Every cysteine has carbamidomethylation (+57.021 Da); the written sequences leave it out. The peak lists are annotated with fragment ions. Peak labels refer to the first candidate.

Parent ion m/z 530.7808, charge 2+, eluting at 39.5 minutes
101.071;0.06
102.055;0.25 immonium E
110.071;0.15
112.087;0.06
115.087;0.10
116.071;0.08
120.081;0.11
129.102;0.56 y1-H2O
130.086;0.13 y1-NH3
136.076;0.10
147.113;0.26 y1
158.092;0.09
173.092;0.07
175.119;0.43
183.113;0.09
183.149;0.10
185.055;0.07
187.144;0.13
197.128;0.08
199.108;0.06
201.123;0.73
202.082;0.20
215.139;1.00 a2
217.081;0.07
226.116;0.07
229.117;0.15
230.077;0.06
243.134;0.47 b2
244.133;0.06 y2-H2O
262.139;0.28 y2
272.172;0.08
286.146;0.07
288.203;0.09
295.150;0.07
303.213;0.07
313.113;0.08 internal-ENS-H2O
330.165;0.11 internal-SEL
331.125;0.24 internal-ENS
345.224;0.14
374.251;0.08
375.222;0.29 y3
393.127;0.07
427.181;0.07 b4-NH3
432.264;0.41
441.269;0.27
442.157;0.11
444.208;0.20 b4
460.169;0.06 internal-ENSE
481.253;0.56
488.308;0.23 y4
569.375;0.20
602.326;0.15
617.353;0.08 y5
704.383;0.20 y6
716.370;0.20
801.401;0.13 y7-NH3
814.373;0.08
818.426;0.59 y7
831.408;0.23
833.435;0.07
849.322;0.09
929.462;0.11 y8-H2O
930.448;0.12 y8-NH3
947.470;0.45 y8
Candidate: IENSELLDK, probability 99%
Molecular formula: C45H77N11O18
Theoretical neutral mass: 1059.5448 Da
Error: +2.1 ppm
Share of listed intensity explained: 49%
Bond coverage: 8 of 8
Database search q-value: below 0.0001
Neutral mass: 1059.547 Da

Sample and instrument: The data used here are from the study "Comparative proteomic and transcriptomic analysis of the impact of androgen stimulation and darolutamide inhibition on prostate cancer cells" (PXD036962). Taxonomy: Homo sapiens. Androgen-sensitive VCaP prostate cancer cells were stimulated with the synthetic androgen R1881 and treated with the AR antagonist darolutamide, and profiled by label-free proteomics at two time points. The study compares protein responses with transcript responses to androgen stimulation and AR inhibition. Sample details: strain: VCaP; material: prostate cancer cell line. Proteins were subjected to digestion with trypsin. Instrument = Q Exactive Plus; fragmentation = HCD.